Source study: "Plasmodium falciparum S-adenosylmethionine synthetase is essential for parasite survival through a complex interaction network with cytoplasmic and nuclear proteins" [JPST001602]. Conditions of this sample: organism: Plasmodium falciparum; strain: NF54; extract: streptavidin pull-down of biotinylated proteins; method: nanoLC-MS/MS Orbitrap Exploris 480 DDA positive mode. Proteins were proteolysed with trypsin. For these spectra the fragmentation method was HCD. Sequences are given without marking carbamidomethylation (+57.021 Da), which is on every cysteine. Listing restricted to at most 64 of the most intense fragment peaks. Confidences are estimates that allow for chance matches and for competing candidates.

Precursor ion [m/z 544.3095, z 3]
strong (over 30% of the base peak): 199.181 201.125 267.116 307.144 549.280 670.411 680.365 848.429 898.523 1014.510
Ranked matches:
  KLSLDIIDAIIECK, probability 0.90
Elemental formula: C72H127N17O23S; Precursor mass error: +3.4 ppm; Matched intensity: 67%
Annotated peaks: 307.144 y2; 549.280 y4; 848.429 y7; 670.411 b6; 898.523 b8; 201.125 internal-LS